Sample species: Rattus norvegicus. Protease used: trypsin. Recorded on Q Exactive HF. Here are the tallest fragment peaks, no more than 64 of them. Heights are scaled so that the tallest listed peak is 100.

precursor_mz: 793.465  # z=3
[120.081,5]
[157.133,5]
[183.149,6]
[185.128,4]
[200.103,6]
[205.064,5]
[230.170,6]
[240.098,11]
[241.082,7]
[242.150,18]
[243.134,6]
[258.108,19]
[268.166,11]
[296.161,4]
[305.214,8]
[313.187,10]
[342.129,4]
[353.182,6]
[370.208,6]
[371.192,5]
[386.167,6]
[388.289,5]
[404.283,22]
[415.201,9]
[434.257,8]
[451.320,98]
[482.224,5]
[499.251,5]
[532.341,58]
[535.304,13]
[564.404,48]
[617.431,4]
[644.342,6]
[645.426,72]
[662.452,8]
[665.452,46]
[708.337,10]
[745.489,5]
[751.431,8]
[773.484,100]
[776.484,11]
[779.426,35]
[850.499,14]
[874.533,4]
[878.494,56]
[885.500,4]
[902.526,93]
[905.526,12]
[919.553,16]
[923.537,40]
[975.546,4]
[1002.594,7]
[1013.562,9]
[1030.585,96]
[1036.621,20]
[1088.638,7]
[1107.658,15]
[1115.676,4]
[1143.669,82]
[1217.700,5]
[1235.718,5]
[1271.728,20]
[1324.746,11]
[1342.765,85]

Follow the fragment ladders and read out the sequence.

The precursor has m/z 793.465 and charge 3+, which gives a neutral mass of 2377.373 Da.

y ions, from the C-terminus, starting at water plus a proton (19.018):
y1 451.320: +432.302 = K(+304.21)
y2 564.404: +113.084 = L/I
y3 665.452: +101.048 = T
y5 923.537: +258.085 = perhaps E + E
y6 1036.621: +113.084 = L/I
y7 1107.658: +71.037 = A
y8 1235.718: +128.060 = Q
Last y ion to MH+: 1142.66 = an unread stretch

Take a proton (1.007) as the start and read the b series from the N-terminus:
b1 404.283: +403.276 = V with the terminal +304.21
b2 532.341: +128.058 = Q
b3 645.426: +113.085 = L/I
b4 773.484: +128.058 = Q
b5 902.526: +129.042 = E
b6 1030.585: +128.059 = Q
b7 1143.669: +113.084 = L/I
b8 1271.728: +128.059 = Q
b9 1342.765: +71.037 = A

The steps fix [TMTpro]-VQLQEQLQAL<gap 258.085>TLK[TMTpro], where a mass stands for residues that they leave open. Any L could be I.

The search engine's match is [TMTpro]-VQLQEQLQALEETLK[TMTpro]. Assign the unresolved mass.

258.085: EE, 258.085 by calculation
Its calculated mass is 2377.371 Da, and the precursor gives 2377.373.

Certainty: 99%
Fragment ions:
int AL-CO 157.133
int AL 185.128
int QA 200.103
int QE-H2O 240.098
int QL 242.150
int LE 243.134
int QE 258.108
whole tag 305.214
int LQA 313.187
int LQE-H2O 353.182
int QLQ 370.208
int LQE 371.192
int QEQ 386.167
b1 404.283
y1 451.320
int QLQE 499.251
b2 532.341
y2 564.404
a3 617.431
b3 645.426
y3 665.452
a4 745.489
b4 773.484
y4-H2O 776.484
a5 874.533
b5-NH3 885.500
b5 902.526
y5-H2O 905.526
y5 923.537
a6 1002.594
b6-NH3 1013.562
b6 1030.585
y6 1036.621
y7 1107.658
a7 1115.676
b7 1143.669
y8-H2O 1217.700
y8 1235.718
b8 1271.728
b9-H2O 1324.746
b9 1342.765